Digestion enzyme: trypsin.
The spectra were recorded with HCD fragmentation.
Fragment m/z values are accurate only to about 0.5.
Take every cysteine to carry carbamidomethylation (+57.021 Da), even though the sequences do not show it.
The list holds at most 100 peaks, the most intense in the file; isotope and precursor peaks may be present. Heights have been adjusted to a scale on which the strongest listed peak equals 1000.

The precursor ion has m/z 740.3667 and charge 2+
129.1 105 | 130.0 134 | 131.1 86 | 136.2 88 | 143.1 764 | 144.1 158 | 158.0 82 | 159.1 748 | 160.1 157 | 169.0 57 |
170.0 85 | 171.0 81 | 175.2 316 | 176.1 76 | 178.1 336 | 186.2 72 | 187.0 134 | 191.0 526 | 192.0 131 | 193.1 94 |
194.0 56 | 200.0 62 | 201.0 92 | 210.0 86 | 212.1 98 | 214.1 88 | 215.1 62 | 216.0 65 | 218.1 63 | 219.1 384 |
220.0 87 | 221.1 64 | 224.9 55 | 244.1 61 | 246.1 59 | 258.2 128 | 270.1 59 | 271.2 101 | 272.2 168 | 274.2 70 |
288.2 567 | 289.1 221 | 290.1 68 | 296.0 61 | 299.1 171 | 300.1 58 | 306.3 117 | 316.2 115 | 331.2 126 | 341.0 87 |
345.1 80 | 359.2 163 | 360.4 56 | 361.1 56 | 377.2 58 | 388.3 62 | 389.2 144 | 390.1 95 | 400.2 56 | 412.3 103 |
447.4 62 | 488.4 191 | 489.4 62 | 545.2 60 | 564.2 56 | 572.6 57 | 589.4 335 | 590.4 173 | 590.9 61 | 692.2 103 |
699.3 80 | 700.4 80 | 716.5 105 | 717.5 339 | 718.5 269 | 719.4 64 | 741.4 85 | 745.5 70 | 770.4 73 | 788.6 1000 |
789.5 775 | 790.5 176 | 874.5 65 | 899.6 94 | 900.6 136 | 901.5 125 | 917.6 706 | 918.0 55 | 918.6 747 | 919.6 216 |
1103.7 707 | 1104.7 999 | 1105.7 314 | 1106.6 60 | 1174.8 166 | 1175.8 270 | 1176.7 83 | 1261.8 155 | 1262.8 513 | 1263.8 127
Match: SMSAWEAQTVTLR
Certainty: almost certain
Modified residues: none; Chemical formula: C63H102N18O21S; Monoisotopic mass: 1478.7188 Da; Share of listed intensity explained: 41%; Bonds covered: 10 of 12; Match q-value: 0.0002; Neutral mass: 1478.719 Da
Fragment assignments: 175.2 y1 +R, 389.2 y3 +TL, 488.4 y4 +V, 589.4 y5 +T, 717.5 y6 +Q, 788.6 y7 +A, 917.6 y8 +E, 1103.7 y9 +W, 1174.8 y10 +A, 1261.8 y11 +S, 219.1 b2 +SM, 306.3 b3 +S, 377.2 b4 +A, 692.2 b6 +WE, 271.2 y2-NH3, 899.6 y8-H2O, 900.6 y8-NH3, 545.2 b5-H2O, 745.5 b7-H2O, 874.5 b8-NH3, 191.0 a2, 288.2 b3-H2O or y2, 359.2 b4-H2O or y6^2, 159.1 W immonium, 489.4 y4 13C, 590.4 y5 13C